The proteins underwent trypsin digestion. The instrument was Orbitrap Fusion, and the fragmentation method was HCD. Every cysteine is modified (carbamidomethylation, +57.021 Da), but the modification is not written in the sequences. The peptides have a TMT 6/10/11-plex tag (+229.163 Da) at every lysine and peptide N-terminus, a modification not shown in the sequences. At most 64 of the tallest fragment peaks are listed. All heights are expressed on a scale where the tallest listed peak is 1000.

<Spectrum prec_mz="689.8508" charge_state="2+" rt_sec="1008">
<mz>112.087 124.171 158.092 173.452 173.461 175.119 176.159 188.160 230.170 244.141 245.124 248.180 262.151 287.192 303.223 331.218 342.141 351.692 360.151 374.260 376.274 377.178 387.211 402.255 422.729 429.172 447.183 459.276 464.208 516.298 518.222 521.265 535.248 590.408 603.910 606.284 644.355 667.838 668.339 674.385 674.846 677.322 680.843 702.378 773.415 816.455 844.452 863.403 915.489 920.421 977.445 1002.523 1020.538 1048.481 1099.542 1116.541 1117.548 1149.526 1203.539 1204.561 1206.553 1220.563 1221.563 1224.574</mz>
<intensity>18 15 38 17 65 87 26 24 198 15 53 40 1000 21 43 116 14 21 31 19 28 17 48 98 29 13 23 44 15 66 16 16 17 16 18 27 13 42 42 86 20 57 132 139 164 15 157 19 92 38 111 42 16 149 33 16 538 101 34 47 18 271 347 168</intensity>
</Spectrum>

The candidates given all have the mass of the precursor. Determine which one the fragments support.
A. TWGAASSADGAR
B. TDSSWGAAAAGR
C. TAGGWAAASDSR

C, which is TAGGWAAASDSR.

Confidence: almost certain, 99%
Marked peaks: 262.151 y2; 1117.548 b10; 230.170 tag ion; 773.415 b6; 844.452 b7; 1048.481 y11; 702.378 b5; 680.843 prec-H2O++; 331.218 b1; 977.445 y10; 402.255 b2; 915.489 b8; 175.119 y1; 674.385 a5; 516.298 b4; 677.322 y7; 245.124 y2-NH3; 459.276 b3; 303.223 a1; 1002.523 b9; 158.092 y1-NH3; 920.421 y9; 1099.542 b10-H2O; 360.151 y3-NH3; 606.284 y6; 447.183 y4-NH3; 863.403 y8; 374.260 a2; 112.087 R-NH3 immonium; 535.248 y5; 377.178 y3; 518.222 y5-NH3; 816.455 a7; 244.141 y2-H2O; 464.208 y4